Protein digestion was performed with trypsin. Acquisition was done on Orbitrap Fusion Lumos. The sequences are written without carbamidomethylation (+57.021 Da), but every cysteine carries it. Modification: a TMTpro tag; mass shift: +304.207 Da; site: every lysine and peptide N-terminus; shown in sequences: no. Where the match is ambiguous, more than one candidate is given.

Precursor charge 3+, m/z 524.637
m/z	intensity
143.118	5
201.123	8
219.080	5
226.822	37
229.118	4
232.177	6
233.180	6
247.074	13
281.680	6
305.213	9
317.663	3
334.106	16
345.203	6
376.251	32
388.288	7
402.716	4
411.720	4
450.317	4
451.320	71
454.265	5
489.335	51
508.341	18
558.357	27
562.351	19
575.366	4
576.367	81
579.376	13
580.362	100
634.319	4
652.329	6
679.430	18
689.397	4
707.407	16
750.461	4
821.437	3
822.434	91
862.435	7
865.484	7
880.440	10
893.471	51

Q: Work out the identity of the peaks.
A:
451.320 → y1 +K
580.362 → y2 +Q(deam)
679.430 → y3 +V
750.461 → y4 +A
376.251 → b1 +A
489.335 → b2 +L
576.367 → b3 +S
707.407 → b4 +M
822.434 → b5 +D
893.471 → b6 +A
562.351 → y2-H2O
558.357 → b3-H2O
689.397 → b4-H2O
201.123 → LS internal
219.080 → SM internal
229.118 → VQ(deam) internal
247.074 → MD internal
334.106 → SMD internal
305.213 → tag ion

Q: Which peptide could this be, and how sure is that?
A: ALSMDAVQ(deam)K (very high)

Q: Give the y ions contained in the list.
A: y1, y2, y3 and y4.

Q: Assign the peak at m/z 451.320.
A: Peak at m/z 451.320, assigned y1: the last residue (K), charge 1+.

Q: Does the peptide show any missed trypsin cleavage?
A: No.

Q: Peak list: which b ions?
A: b1, b2, b3, b4, b5 and b6.